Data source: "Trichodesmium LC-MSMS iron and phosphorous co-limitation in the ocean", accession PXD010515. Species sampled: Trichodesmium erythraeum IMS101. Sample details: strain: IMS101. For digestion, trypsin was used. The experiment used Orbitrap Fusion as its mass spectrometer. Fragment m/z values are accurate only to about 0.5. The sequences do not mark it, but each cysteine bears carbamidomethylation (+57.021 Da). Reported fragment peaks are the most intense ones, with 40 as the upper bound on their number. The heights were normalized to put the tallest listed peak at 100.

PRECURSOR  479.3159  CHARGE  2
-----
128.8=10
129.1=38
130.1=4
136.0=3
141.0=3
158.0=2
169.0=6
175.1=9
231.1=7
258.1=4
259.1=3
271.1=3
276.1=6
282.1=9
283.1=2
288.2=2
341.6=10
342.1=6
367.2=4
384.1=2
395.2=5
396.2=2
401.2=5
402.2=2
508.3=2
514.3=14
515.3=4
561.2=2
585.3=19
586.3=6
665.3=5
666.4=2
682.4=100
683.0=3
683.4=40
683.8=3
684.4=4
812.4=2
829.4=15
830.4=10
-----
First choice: KFPALLLR
How sure: 99%
Calculated monoisotopic mass: 956.6171 Da | Error: +0.1 ppm | Explained intensity: 55% | Cleavages seen: 7 of 7 | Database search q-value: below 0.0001 | From protein: Signal peptide peptidase A. Serine peptidase. MEROPS family S49 (Tery_2494, Q111X3) | Position in protein: 41-48 | Organism: Trichodesmium erythraeum | Observed mass: 956.617 Da
Ions assigned:
- 158.0: y(1)-NH3
- 175.1: y(1)
- 258.1: b(2)-H2O
- 271.1: y(2)-NH3
- 276.1: b(2)
- 288.2: y(2)
- 341.6: y(6)(2+)
- 401.2: y(3)
- 514.3: y(4)
- 515.3: y(4)+i
- 585.3: y(5)
- 586.3: y(5)+i
- 665.3: y(6)-NH3
- 666.4: y(6)-NH3+i
- 682.4: y(6)
- 812.4: y(7)-NH3
- 829.4: y(7)